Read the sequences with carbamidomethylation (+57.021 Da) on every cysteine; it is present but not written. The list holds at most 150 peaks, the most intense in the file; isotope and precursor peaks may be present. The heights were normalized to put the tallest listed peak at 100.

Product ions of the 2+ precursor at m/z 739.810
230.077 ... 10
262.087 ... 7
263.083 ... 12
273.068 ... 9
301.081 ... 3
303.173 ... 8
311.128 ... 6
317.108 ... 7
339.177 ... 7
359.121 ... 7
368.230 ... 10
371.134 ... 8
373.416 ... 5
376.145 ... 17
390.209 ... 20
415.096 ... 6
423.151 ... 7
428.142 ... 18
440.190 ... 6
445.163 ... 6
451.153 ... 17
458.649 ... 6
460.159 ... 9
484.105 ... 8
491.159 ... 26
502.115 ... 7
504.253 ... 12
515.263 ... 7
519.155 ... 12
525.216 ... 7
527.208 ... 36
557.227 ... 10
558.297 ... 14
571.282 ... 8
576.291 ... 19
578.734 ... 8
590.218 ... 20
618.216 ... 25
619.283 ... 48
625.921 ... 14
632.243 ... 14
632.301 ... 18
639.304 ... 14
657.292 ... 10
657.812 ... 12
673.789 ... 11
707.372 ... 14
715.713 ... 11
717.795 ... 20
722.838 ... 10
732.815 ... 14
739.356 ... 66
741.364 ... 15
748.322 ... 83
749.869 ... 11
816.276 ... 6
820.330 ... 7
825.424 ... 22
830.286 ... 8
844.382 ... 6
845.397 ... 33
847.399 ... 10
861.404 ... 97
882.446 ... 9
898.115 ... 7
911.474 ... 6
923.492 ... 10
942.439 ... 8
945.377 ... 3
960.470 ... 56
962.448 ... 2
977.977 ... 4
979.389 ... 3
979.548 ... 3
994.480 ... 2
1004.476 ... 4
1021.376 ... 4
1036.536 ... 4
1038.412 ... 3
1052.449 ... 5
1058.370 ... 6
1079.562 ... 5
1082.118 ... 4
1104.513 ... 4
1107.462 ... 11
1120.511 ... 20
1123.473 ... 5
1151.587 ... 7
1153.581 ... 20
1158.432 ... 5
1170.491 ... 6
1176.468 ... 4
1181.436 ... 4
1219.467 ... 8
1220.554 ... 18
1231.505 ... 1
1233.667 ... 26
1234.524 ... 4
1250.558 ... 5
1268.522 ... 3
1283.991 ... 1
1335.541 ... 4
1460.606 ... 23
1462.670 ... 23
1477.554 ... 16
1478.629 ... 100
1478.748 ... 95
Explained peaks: y2 +QR = 303.173 | y3 +S = 390.209 | y4 +N = 504.253 | y5 +D = 619.283 | y6 +E = 748.322 | y7 +L = 861.404 | y8 +V = 960.470 | y9 +C = 1120.511 | b2 +ND = 230.077 | b3 +E = 359.121 | b4 +C = 519.155 | b5 +V = 618.216 | b10 = 1176.468 | y7-17 = 844.382 | y11-18(2+) = 673.789 | b4-17 = 502.115 | b10-18 = 1158.432 | a4 = 491.159 | int DNS = 317.108
Matches:
#1 NDECVLEDNSQR: 99%
Modifications: only the fixed ones
Explained intensity: 30%
Cleavages seen: 9 of 11
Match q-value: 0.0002
Observed mass: 1477.605 Da

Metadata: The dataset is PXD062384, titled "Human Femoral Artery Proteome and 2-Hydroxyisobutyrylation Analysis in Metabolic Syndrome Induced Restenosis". The analysed material came from Homo sapiens. The digestion used trypsin. The instrument in this experiment was timsTOF Pro. Multiply charged fragments may be listed at their singly charged m/z, since the data were charge-deconvoluted.